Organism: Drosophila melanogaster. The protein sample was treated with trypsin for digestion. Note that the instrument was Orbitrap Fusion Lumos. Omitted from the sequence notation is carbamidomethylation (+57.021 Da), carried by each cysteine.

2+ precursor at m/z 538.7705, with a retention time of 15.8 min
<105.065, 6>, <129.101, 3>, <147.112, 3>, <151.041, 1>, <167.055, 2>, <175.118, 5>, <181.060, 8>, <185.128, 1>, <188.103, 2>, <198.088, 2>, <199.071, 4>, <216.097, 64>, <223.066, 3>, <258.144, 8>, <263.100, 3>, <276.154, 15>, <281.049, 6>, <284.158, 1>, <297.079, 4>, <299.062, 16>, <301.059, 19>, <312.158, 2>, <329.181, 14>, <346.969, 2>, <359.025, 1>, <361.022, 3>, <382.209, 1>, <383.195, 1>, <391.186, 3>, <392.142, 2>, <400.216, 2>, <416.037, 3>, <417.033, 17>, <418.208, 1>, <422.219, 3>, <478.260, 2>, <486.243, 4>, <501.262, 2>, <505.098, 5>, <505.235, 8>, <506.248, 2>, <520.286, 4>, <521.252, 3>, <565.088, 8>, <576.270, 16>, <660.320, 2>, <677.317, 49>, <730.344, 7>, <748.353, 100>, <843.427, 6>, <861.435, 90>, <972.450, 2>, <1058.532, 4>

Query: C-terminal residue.
R = arginine.

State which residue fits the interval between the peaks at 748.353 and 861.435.
The spacing comes out at 113.082. That corresponds to leucine or isoleucine (L/I), residue mass 113.084.

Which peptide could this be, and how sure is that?
- SQIATASQDR (almost certain, 99%)

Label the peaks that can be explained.
y1 = 175.118, internal IA = 185.128, a2 = 188.103, b2-H2O = 198.088, b2-NH3 = 199.071, b2 = 216.097, b3-NH3 = 312.158, b3 = 329.181, b4-H2O = 382.209, b4-NH3 = 383.195, b4 = 400.216, y8-H2O^2 = 422.219, y9-H2O^2 = 486.243, b5 = 501.262, y4 = 505.235, y5 = 576.270, y6 = 677.317, y7-H2O = 730.344, y7 = 748.353, y8-H2O = 843.427, y8 = 861.435

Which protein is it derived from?
Protein SEC13 homolog (Sec13, Q9V3J4), residues 229 to 238.

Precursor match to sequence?
The mass error is +0.6 ppm, as the calculated m/z is 538.7702.

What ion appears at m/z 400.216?
The peak at m/z 400.216 belongs to b4, i.e. the first 4 residues (SQIA), charge 1+.

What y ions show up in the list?
y1, y4, y5, y6, y7 and y8.